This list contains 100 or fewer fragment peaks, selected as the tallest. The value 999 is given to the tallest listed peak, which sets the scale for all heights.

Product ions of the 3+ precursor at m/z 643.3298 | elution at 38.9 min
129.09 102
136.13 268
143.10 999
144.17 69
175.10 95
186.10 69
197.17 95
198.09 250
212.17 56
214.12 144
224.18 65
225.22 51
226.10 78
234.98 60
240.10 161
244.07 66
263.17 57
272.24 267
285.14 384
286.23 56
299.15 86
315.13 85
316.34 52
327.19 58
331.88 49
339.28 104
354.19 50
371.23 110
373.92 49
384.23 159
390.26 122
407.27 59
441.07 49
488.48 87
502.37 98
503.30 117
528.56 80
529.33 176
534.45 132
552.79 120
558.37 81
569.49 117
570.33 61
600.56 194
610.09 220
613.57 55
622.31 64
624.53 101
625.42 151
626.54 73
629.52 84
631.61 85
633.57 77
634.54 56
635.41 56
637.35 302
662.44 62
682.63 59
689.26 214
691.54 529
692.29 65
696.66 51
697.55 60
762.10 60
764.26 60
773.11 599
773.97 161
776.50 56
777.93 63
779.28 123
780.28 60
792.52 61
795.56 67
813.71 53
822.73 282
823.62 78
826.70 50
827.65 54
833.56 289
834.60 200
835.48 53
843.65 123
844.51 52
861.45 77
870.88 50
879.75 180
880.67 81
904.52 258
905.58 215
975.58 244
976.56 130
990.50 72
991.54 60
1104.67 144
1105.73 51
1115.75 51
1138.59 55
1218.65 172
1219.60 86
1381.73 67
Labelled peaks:
y1	175.10
y2	272.24
y3	371.23
y4	534.45
y5	662.44
y5 2+	331.88
y6	776.50
y7	833.56
y8	904.52
y9	975.58
y9 2+	488.48
y10	1104.67
y10 2+	552.79
y11	1218.65
y11 2+	610.09
y12	1381.73
y12 2+	691.54
y13 2+	773.11
y14 2+	822.73
y15 2+	879.75
b2	285.14
b3	384.23
b13 2+	779.28
b4-H2O	529.33
b5-H2O	692.29
a1	143.10
precursor-H2O 3+	637.35
imm(Y)	136.13
y7 M+1	834.60
y9 M+1	976.56
y10 M+1	1105.73
y11 M+1	1219.60
Putative peptide: (+57.02)-INVYYNEAAGNKYVPR, probability 85% / none of these, probability 15%
Elemental formula: C87H130N24O26
Theoretical neutral mass: 1926.9588 Da
Precursor mass error: +4.5 ppm
Explained intensity: 55%
Backbone bonds with an ion: 15 of 15
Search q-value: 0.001

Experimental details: The analysed material came from Mus musculus. The digestion used trypsin. Run on Orbitrap Fusion ETD, fragmented with HCD. Fragment masses are of low resolution, good to about 0.5 m/z.